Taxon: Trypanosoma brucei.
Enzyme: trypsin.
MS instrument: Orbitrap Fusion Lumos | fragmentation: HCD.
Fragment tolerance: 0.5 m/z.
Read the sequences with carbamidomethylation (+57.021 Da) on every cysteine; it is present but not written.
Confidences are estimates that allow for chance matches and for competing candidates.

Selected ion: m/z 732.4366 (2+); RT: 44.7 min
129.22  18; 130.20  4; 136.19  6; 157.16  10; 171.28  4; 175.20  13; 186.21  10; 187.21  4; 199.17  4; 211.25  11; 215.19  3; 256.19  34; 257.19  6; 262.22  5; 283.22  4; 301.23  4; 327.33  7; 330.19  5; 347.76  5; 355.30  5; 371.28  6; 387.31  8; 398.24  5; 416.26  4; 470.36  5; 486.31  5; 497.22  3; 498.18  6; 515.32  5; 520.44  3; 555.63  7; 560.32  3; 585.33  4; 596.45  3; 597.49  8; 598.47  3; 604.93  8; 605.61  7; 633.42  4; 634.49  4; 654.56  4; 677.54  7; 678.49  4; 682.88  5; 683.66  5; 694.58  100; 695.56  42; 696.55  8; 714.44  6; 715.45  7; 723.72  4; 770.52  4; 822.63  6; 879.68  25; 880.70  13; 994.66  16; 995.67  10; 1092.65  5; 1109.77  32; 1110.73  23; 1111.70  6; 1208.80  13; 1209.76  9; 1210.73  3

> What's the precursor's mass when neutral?
Mass (neutral) 1462.859 Da, computed as (m/z − 1.00728) × 2.

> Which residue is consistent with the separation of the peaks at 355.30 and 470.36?
The match is aspartate (D): gap 115.06, residue mass 115.03.

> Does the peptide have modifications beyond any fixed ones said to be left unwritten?
No modification to report.

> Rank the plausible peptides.
VGVVDDGKPPLLVR
Reliability: 99%

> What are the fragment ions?
mz,ion
175.20,y1+
387.31,y3+
597.49,y5+
694.58,y6+
822.63,y7+
879.68,y8+
994.66,y9+
1109.77,y10+
1208.80,y11+
604.93,y11++
654.56,y12++
157.16,b2+
256.19,b3+
355.30,b4+
470.36,b5+
585.33,b6+
770.52,b8+
677.54,y6-NH3+
1092.65,y10-NH3+
129.22,a2+
327.33,a4+
598.47,y5+ iso1
678.49,y6-NH3+ iso1
695.56,y6+ iso1
880.70,y8+ iso1
995.67,y9+ iso1
1110.73,y10+ iso1
1209.76,y11+ iso1

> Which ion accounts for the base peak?
Ion y6+ is the peak at m/z 694.58: the last 6 residues (PPLLVR), charge 1+.